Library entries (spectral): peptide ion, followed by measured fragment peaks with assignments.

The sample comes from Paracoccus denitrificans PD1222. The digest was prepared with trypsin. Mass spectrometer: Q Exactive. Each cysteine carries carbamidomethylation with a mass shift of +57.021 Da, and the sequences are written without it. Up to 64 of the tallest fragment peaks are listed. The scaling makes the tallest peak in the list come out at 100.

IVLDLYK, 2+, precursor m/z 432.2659
{69.071, 2}
{72.082, 9} (V immonium)
{84.082, 2} (K-NH3 immonium)
{86.097, 100} (L/I immonium)
{102.056, 1}
{120.081, 4}
{129.102, 4} (y1-H2O)
{130.086, 2} (y1-NH3)
{136.076, 3} (Y immonium)
{147.113, 6} (y1)
{157.134, 6}
{159.092, 3}
{175.119, 3}
{185.130, 2}
{185.165, 34} (a2)
{213.160, 9} (b2)
{228.135, 1}
{229.119, 3} (internal LD)
{231.113, 6}
{249.124, 4}
{249.160, 1}
{292.166, 1} (y2-H2O)
{310.176, 10} (y2)
{316.130, 1}
{328.187, 3} (internal VLD)
{342.202, 7} (internal LDL)
{361.199, 5}
{365.219, 3}
{415.203, 1}
{423.260, 6} (y3)
{441.272, 1} (b4)
{458.213, 1}
{475.242, 8}
{477.272, 2}
{494.263, 1}
{538.289, 3} (y4)
{588.326, 6}
{651.371, 15} (y5)
{680.341, 3}
{750.441, 7} (y6)
{751.373, 1}
Match confidence: 0.99

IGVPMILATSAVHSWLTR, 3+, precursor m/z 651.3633
{136.076, 16}
{143.118, 5} (a2)
{153.102, 37} (b2-H2O)
{157.134, 3} (internal LA-CO)
{171.113, 42} (b2)
{175.119, 9} (y1)
{185.129, 4} (internal LA)
{199.181, 10} (internal IL-CO)
{201.106, 62} (internal PM-CO)
{217.137, 9} (internal MI-CO)
{225.160, 10}
{227.176, 10} (internal IL)
{229.101, 100} (internal PM)
{231.095, 3}
{242.114, 3}
{244.093, 8}
{245.132, 8} (internal MI)
{268.165, 4}
{270.181, 9} (b3)
{276.167, 6} (y2)
{298.213, 4} (internal ILA)
{299.172, 3}
{314.190, 4}
{315.130, 6}
{342.185, 54} (internal PMI)
{346.209, 3}
{358.217, 3} (internal MIL)
{389.251, 6} (y3)
{400.214, 11} (y6++)
{413.218, 5}
{427.275, 6}
{444.245, 3}
{455.269, 14} (internal PMIL)
{485.266, 3} (y8++)
{498.322, 3}
{526.306, 7} (internal PMILA)
{528.784, 7} (y9++)
{561.641, 21} (y15+++)
{570.301, 3} (y10-H2O++)
{575.330, 9} (y4)
{579.307, 16} (y10++)
{605.819, 5} (y11-H2O++)
{614.826, 28} (y11++)
{655.329, 3}
{662.363, 36} (y5)
{671.368, 34} (y12++)
{677.309, 10}
{718.902, 4} (y13-H2O++)
{727.909, 25} (y13++)
{767.407, 4}
{776.377, 7}
{777.381, 8}
{793.431, 13} (y14++)
{799.421, 42} (y6)
{833.455, 3}
{841.956, 18} (y15++)
{890.468, 3}
{898.488, 23} (y7)
{969.526, 15} (y8)
{1056.559, 25} (y9)
{1157.608, 33} (y10)
{1228.645, 34} (y11)
{1341.728, 19} (y12)
{1454.816, 6} (y13)
Match confidence: 0.99

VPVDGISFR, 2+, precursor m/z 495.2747
{70.066, 100} (P immonium)
{72.082, 43} (V immonium)
{74.061, 3}
{86.097, 33} (L/I immonium)
{104.053, 3}
{110.072, 5}
{113.071, 11}
{115.087, 2}
{120.081, 2} (F immonium)
{127.087, 12}
{136.076, 31}
{141.102, 4}
{143.118, 3} (internal GI-CO)
{150.059, 3}
{155.082, 22}
{157.134, 3}
{158.092, 3} (y1-NH3)
{161.074, 7}
{169.098, 3}
{169.134, 77} (a2)
{171.112, 2} (internal GI)
{175.119, 14} (y1)
{189.069, 17}
{193.097, 17}
{197.129, 44} (b2)
{199.109, 2}
{201.124, 4} (internal IS)
{207.080, 3}
{221.092, 9}
{223.108, 18}
{251.102, 4}
{260.106, 14}
{284.124, 3}
{308.159, 3}
{312.155, 10} (internal PVD)
{333.187, 3}
{353.218, 3}
{354.215, 3}
{369.181, 4}
{371.241, 5}
{392.192, 2} (y3-NH3)
{403.230, 3}
{409.219, 8} (y3)
{411.223, 2} (b4)
{414.246, 7}
{432.192, 2}
{445.740, 42} (y8++)
{476.265, 6}
{541.348, 5}
{551.298, 3}
{575.334, 4}
{579.326, 29} (y5)
{615.310, 12}
{616.314, 17}
{656.373, 17}
{694.352, 63} (y6)
{698.379, 2}
{699.371, 3}
{729.396, 2}
{738.398, 8}
{769.457, 5}
{793.420, 36} (y7)
{800.437, 5}
{890.474, 14} (y8)
Match confidence: 0.99

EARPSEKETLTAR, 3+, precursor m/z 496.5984
{129.103, 100}
{157.134, 14}
{173.092, 14} (a2)
{175.119, 27} (y1)
{195.113, 9}
{240.135, 9}
{347.204, 49} (y3)
{357.189, 15} (b3)
{396.343, 9}
{455.227, 30} (b8-H2O++)
{460.289, 30} (y4)
{464.231, 27} (b8++)
{465.262, 41} (y8-H2O++)
{490.594, 11} (precursor-H2O+++)
{561.335, 86} (y5)
{670.317, 47} (b6)
{690.380, 49} (y6)
{808.330, 24}
Match confidence: 0.99

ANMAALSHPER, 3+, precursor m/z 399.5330
{84.045, 10} (E-H2O immonium)
{84.082, 28}
{86.097, 100} (L/I immonium)
{101.072, 7}
{102.056, 11} (E immonium)
{104.054, 22} (M immonium)
{110.072, 33} (H immonium)
{112.087, 6} (R-NH3 immonium)
{115.087, 8} (internal AA-CO)
{116.072, 3}
{120.081, 6}
{129.103, 22}
{130.086, 7}
{136.076, 36}
{138.056, 3}
{141.066, 25}
{143.082, 9} (internal AA)
{143.118, 7}
{147.113, 11}
{155.082, 3}
{157.134, 18} (internal AL-CO)
{158.093, 9} (a2)
{159.113, 3}
{169.061, 24} (b2-NH3)
{170.092, 8}
{171.113, 10}
{175.090, 9} (internal MA-CO)
{175.119, 29} (y1)
{181.097, 10}
{185.128, 8} (internal AL)
{186.088, 47} (b2)
{189.087, 3}
{197.104, 5} (internal SH-CO)
{203.085, 14} (internal MA)
{209.092, 3}
{224.103, 21}
{225.098, 10} (internal SH)
{246.092, 3} (internal NM)
{269.640, 15} (y4++)
{272.106, 12}
{272.172, 3}
{274.122, 12} (internal MAA)
{300.101, 21} (b3-NH3)
{313.158, 15} (y5++)
{317.127, 5} (b3)
{346.209, 6}
{355.209, 6}
{369.700, 10} (y6++)
{371.137, 3} (b4-NH3)
{384.188, 3} (y3-NH3)
{401.215, 55} (y3)
{405.218, 20} (y7++)
{409.216, 4}
{440.736, 16} (y8++)
{474.268, 10}
{506.258, 7} (y9++)
{538.274, 19} (y4)
{625.307, 38} (y5)
{630.321, 6}
{634.300, 10}
{687.342, 20}
{738.391, 10} (y6)
{809.426, 14} (y7)
{880.458, 8} (y8)
Match confidence: 0.99